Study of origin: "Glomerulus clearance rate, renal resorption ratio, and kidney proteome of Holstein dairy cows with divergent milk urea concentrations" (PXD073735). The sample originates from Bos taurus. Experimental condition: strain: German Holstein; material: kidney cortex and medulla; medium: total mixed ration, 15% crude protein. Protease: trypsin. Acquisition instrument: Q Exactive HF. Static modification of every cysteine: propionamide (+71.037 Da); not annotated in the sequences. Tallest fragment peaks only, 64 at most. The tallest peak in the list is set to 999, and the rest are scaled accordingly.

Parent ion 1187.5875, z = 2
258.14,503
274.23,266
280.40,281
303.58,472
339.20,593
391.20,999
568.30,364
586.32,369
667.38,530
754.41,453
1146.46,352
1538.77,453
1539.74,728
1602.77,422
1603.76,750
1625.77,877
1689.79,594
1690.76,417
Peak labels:
391.20 → y3 +PM(ox)K
1602.77 → y13
1689.79 → y14 +S
258.14 → b3 +GVT
586.32 → b6 +VQT
339.20 → b4-H2O
568.30 → b6-H2O
667.38 → b7-H2O
754.41 → b8-H2O
1603.76 → y13 isotope
Top hit: GVTVQTVSPFLVETNM(ox)TYPM(ox)K (90%)
Modifications: oxidation on M16 and oxidation on M20 | Formula: C105H168N24O34S2 | Mass error: +0.3 ppm | Order not fixed by the main ion series: G1-T3, V4-T6, P9-Y18, P19-K21